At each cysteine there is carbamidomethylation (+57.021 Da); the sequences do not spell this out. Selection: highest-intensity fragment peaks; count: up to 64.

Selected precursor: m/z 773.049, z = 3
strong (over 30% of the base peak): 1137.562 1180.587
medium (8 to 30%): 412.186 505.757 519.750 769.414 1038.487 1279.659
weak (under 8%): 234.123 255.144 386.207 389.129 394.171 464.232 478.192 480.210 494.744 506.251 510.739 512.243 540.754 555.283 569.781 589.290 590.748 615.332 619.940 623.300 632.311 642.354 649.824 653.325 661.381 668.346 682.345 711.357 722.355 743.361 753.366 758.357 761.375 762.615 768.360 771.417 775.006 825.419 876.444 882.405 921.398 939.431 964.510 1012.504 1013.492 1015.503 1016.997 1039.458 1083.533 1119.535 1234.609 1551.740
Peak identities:
* 615.332 = y5+
* 769.414 = y7+
* 1012.504 = y10+
* 1083.533 = y11+
* 1180.587 = y12+
* 1279.659 = y13+
* 478.192 = b4+
* 753.366 = b6+
* 882.405 = b7+
* 939.431 = b8+
* 1038.487 = b9+
* 519.750 = b9++
* 1137.562 = b10+
* 1234.609 = b11+
* 653.325 = b12++
* 921.398 = b8-H2O+
* 510.739 = b9-H2O++
* 1119.535 = b10-H2O+
* 234.123 = a2+
* 412.186 = int. PAGGE
Top candidate: FNESKFEGVVPAGGEPGPLEEK, very likely
PTMs: none
Monoisotopic mass: 2316.1274 Da
Share of listed intensity explained: 74%
Protein: Methionine--tRNA ligase (metG, B8H5U4)
Organism: Caulobacter vibrioides
Order not fixed by the main ion series: F1-S4, K5-F6, G13-E15, P16-G17, P18-K22

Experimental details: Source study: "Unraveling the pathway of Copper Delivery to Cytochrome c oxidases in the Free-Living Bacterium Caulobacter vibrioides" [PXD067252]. Taxonomy: Caulobacter vibrioides NA1000. The sample: strain: NA1000; material: whole cells. The proteins had been digested by trypsin. The spectra were recorded on timsTOF Pro.